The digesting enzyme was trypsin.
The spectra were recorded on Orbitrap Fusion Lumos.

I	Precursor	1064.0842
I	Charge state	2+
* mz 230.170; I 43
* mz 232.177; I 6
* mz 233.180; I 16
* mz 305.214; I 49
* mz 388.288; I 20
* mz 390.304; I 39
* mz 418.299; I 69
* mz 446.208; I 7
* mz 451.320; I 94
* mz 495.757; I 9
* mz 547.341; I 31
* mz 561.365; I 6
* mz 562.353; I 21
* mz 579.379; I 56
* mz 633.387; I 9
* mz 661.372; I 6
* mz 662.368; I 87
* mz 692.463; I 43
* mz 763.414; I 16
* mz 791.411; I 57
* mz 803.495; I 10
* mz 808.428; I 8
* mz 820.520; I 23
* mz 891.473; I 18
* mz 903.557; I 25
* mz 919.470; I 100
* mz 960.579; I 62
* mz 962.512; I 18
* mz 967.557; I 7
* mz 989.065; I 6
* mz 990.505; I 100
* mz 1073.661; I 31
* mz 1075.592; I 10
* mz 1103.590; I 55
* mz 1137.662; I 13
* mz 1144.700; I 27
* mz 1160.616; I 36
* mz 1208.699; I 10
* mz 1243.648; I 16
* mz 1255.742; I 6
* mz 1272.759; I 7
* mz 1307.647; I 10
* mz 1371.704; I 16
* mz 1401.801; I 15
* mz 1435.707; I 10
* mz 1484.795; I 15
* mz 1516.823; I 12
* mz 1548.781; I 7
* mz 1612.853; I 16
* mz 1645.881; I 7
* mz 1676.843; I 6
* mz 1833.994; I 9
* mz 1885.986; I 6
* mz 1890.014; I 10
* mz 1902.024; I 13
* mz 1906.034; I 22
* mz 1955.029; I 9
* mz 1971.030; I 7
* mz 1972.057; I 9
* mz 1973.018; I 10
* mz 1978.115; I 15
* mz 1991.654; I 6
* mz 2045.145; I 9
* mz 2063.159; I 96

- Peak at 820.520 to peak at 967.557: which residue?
  The residue matching the gap of 147.037 is methionine (M) with oxidation, residue mass 147.035.

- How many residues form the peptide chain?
  Its length is 13 residues.

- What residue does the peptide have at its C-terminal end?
  That is lysine (K).

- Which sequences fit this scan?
  (tmtpro)-IEDEQALGM(ox)QLQK(tmtpro), 99%

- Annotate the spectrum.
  {"y1": 451.320, "y2": 579.379, "y3": 692.463, "y4": 820.520, "y5": 967.557, "y7": 1137.662, "y8": 1208.699, "b1": 418.299, "b2": 547.341, "b3": 662.368, "b4": 791.411, "b5": 919.470, "b6": 990.505, "b7": 1103.590, "b8": 1160.616, "b9": 1307.647, "b10": 1435.707, "b11": 1548.781, "b12": 1676.843, "y2-H2O": 561.365, "y2-NH3": 562.353, "y4-NH3": 803.495, "y5-CH4SO": 903.557, "y6-CH4SO": 960.579, "y7-CH4SO": 1073.661, "y8-CH4SO": 1144.700, "y9-CH4SO": 1272.759, "y10-CH4SO": 1401.801, "y11-CH4SO": 1516.823, "y12-CH4SO": 1645.881, "b9-CH4SO": 1243.648, "b10-CH4SO": 1371.704, "b11-CH4SO": 1484.795, "b12-CH4SO": 1612.853, "a1": 390.304, "a4": 763.414, "a5": 891.473, "a6": 962.512, "a7": 1075.592, "int. LGM(ox)Q": 446.208, "cleaved tag": 305.214}

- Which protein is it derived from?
  Myosin-4 (Myh4, Q5SX39), residues 1098 to 1110 (other genes whose proteins hold it: 1).

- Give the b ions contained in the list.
  b1, b2, b3, b4, b5, b6, b7, b8, b9, b10, b11 and b12.

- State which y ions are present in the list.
  y1, y2, y3, y4, y5, y7 and y8.